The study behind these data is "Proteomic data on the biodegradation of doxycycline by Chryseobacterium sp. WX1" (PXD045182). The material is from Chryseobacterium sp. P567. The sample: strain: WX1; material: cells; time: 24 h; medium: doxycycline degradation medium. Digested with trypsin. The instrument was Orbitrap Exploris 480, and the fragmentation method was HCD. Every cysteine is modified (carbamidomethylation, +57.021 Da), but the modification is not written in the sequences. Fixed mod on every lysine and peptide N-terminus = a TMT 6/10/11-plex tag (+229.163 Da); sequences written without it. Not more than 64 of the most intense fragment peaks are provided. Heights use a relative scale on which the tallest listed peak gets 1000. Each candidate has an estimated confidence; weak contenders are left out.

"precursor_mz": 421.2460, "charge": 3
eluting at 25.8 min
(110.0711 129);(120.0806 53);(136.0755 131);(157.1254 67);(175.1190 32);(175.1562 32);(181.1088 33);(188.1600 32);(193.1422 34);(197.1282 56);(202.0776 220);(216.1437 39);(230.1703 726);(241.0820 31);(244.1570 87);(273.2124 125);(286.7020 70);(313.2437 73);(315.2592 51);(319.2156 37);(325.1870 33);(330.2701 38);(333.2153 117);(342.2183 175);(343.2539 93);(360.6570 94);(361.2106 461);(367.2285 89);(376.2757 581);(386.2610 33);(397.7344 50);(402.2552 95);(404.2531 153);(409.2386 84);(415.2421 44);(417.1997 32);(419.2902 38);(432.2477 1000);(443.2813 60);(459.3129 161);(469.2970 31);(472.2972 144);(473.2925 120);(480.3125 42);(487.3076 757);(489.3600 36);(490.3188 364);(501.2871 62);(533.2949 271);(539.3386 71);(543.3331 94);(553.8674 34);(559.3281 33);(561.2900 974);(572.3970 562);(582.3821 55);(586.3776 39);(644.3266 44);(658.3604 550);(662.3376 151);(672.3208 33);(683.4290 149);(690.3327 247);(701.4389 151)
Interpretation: MAEELT(-18.01)K
Est. probability: 0.90
Modified residues: dehydration on T6
Chemical formula: C50[13C]8H98N10[15N]2O16S
Monoisotopic mass: 1260.7154 Da
Error: +0.6 ppm
Bonds covered: 6 of 6
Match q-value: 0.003
Observed mass: 1260.716 Da
Order taken from the database: none
Peak assignments:
(110.0711 129) "?";(120.0806 53) "?";(136.0755 131) "?";(157.1254 67) "?";(175.1190 32) "?";(175.1562 32) "?";(181.1088 33) "?";(188.1600 32) "?";(193.1422 34) "?";(197.1282 56) "int LT(-18.01)";(202.0776 220) "?";(216.1437 39) "?";(230.1703 726) "cleaved tag";(241.0820 31) "?";(244.1570 87) "?";(273.2124 125) "?";(286.7020 70) "y3(2+)";(313.2437 73) "?";(315.2592 51) "?";(319.2156 37) "?";(325.1870 33) "?";(330.2701 38) "?";(333.2153 117) "a1";(342.2183 175) "y4-H2O(2+)";(343.2539 93) "?";(360.6570 94) "?";(361.2106 461) "b1";(367.2285 89) "?";(376.2757 581) "y1";(386.2610 33) "?";(397.7344 50) "?";(402.2552 95) "?";(404.2531 153) "a2";(409.2386 84) "?";(415.2421 44) "precursor-H2O(3+)";(417.1997 32) "?";(419.2902 38) "?";(432.2477 1000) "b2";(443.2813 60) "?";(459.3129 161) "y2";(469.2970 31) "?";(472.2972 144) "?";(473.2925 120) "?";(480.3125 42) "?";(487.3076 757) "?";(489.3600 36) "?";(490.3188 364) "?";(501.2871 62) "?";(533.2949 271) "a3";(539.3386 71) "?";(543.3331 94) "?";(553.8674 34) "?";(559.3281 33) "?";(561.2900 974) "b3";(572.3970 562) "y3";(582.3821 55) "?";(586.3776 39) "?";(644.3266 44) "?";(658.3604 550) "?";(662.3376 151) "a4";(672.3208 33) "b4-H2O";(683.4290 149) "y4-H2O";(690.3327 247) "b4";(701.4389 151) "y4"